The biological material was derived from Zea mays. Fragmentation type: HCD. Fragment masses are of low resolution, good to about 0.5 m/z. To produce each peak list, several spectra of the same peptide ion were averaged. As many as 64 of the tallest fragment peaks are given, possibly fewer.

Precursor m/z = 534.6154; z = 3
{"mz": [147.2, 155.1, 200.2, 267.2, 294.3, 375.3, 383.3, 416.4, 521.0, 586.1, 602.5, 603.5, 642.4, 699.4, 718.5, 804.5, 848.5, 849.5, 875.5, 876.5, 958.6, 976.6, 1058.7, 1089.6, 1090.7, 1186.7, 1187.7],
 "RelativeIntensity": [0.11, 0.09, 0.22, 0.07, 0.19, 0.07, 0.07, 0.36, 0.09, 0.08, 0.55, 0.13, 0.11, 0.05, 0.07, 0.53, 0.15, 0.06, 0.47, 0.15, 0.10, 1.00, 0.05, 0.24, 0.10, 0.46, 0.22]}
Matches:
1) MGNIPLTASDGEIRK (0.99)
PTMs: none; Backbone bonds with an ion: 8 of 14; Stretches of unproven order: M1-I4, S9-D10, G11-E12, I13-R14
Fragment assignments: 147.2 y1, 416.4 y3, 602.5 y5, 804.5 y7, 875.5 y8, 976.6 y9, 1089.6 y10, 1186.7 y11, 958.6 y9-H2O, 603.5 y5 isotope, 876.5 y8 isotope, 1090.7 y10 isotope, 1187.7 y11 isotope